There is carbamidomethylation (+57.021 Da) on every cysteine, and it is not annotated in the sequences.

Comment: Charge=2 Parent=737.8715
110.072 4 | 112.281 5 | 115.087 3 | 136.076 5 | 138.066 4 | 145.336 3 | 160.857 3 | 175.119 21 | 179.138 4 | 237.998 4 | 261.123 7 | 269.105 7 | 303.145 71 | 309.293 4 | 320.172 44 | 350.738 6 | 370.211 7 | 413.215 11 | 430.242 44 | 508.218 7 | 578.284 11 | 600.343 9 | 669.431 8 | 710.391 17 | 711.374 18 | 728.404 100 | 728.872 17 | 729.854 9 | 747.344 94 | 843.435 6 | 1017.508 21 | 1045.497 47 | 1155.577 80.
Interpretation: YRPSQDQGLPASR
Probability correct: 0.99
Intensity explained: 88%
Cleavages seen: 6 of 12
Taxon: Homo sapiens
Residues the ladder does not order: Y1-R2, P3-Q5, G8-L9, P10-S12
Interpreted peaks: 728.404 = y7; 747.344 = b6; 1155.577 = y11; 303.145 = b2-NH3; 1045.497 = b9; 320.172 = b2; 430.242 = y4; 175.119 = y1; 1017.508 = a9; 711.374 = y7-NH3; 728.872 = p-H2O(2+); 710.391 = y7-H2O; 413.215 = y4-NH3; 578.284 = y11(2+); 600.343 = y6; 843.435 = y8; 136.076 = immonium Y

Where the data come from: Species: Homo sapiens. Peptides were generated by digestion with trypsin. MS2 fragmentation method: HCD.